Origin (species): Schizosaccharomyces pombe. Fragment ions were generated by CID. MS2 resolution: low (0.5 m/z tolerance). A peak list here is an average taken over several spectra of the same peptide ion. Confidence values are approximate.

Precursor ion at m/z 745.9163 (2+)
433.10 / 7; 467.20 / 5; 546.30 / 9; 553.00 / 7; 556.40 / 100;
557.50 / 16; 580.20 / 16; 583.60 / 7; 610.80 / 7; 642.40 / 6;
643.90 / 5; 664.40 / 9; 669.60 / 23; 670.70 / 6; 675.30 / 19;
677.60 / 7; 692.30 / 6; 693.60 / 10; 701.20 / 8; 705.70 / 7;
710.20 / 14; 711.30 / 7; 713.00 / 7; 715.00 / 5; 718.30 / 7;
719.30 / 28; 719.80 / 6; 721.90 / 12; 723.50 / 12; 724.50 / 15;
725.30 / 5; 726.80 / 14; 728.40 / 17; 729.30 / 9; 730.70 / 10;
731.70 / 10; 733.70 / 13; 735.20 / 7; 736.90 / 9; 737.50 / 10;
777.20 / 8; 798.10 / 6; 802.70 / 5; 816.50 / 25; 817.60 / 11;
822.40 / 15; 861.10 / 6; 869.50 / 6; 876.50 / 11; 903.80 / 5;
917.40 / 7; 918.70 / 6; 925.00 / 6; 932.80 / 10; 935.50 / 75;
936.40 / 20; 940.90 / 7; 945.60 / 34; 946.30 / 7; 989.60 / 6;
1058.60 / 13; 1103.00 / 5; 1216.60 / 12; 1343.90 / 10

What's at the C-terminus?
Lysine, symbol K.

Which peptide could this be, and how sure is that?
#1 GFEVIEFIPALQK (firm, 99%)

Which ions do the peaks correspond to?
433.10 (b4), 546.30 (b5), 556.40 (y5), 557.50 (y5 13C), 643.90 (y11^2), 675.30 (b6), 736.90 (prec-H2O^2), 816.50 (y7), 817.60 (y7 13C), 822.40 (b7), 917.40 (b8-H2O), 935.50 (b8), 936.40 (b8 13C), 945.60 (y8), 1058.60 (y9), 1216.60 (b11)

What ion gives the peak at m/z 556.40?
The peak at m/z 556.40 is assigned to y5, which represents the last 5 residues (PALQK), charge 1+.